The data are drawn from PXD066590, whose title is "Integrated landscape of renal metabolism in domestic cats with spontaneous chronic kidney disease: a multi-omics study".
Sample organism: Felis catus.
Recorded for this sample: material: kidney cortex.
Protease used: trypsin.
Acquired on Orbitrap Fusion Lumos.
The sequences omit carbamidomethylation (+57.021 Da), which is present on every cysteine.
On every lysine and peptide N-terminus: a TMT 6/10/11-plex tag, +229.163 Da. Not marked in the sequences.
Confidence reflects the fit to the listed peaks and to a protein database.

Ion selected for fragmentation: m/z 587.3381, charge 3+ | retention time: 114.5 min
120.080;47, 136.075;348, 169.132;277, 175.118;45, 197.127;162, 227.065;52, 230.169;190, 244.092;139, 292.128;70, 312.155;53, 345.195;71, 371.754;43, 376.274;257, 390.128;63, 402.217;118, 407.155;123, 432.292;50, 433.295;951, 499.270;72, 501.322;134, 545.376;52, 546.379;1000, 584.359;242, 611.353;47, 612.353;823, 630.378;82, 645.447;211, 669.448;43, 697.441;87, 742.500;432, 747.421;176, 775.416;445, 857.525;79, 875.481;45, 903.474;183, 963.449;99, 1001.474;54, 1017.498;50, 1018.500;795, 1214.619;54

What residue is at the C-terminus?
K (lysine).

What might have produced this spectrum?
{"DGPLYQDPVLGK": "99%"}

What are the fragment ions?
376.274 (y(1)) | 433.295 (y(2)) | 546.379 (y(3)) | 645.447 (y(4)) | 742.500 (y(5)) | 371.754 (y(5)^2) | 857.525 (y(6)) | 345.195 (b(1)) | 402.217 (b(2)) | 499.270 (b(3)) | 612.353 (b(4)) | 775.416 (b(5)) | 903.474 (b(6)) | 1018.500 (b(7)) | 1214.619 (b(9)) | 1001.474 (b(7)-NH3) | 584.359 (a(4)) | 747.421 (a(5)) | 875.481 (a(6)) | 169.132 (internal PV-CO) | 197.127 (internal PV) | 244.092 (internal QD) | 292.128 (internal YQ) | 312.155 (internal DPV) | 407.155 (internal YQD) | 136.075 (Y immonium) | 230.169 (intact tag)

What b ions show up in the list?
b1, b2, b3, b4, b5, b6, b7 and b9.